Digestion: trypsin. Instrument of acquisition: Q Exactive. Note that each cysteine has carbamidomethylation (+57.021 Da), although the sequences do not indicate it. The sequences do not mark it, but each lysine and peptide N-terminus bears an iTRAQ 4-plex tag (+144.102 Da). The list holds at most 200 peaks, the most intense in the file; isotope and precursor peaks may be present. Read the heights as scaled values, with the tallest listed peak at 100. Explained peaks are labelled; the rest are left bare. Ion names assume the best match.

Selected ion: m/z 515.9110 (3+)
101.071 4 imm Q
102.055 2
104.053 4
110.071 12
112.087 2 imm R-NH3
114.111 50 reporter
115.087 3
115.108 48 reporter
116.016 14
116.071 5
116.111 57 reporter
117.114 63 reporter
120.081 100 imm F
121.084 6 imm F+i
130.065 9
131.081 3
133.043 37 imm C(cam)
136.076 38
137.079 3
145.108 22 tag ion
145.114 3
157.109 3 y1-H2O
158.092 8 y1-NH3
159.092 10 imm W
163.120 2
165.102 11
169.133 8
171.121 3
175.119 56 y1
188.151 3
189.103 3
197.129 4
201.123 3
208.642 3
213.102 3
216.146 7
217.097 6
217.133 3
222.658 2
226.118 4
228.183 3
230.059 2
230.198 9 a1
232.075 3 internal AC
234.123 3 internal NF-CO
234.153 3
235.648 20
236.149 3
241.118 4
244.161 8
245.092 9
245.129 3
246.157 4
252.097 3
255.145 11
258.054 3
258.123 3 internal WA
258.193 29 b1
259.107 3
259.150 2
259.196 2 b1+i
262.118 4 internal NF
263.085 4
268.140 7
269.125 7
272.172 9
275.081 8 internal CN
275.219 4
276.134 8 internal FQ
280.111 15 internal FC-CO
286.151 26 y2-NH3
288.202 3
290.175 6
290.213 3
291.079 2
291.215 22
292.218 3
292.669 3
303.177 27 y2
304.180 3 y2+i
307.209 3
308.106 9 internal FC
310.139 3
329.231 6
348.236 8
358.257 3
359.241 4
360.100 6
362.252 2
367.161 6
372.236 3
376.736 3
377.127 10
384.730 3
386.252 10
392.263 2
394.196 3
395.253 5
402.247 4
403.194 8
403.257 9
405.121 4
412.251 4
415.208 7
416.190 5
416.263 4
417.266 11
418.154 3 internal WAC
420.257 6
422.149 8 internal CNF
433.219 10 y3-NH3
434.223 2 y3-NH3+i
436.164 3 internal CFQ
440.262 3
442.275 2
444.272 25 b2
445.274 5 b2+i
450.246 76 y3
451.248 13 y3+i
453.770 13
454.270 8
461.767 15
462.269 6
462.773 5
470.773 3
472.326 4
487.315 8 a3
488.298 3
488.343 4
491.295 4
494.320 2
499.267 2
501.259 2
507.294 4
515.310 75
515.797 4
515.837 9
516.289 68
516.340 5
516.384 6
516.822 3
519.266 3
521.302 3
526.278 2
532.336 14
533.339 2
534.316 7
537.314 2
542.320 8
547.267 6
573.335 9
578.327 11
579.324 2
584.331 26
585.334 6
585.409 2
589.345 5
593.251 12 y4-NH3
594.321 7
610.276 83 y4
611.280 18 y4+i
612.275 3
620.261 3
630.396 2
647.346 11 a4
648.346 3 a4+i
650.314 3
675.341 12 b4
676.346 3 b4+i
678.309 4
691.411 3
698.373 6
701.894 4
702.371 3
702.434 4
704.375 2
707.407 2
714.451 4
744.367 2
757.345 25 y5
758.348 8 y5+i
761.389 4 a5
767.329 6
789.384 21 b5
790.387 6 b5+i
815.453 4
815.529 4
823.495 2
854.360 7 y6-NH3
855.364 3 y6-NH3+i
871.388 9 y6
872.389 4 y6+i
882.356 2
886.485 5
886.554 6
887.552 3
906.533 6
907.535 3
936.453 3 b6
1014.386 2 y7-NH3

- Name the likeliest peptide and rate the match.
  LWACNFCFQR
Estimated confidence: 99%
Runners-up: nothing close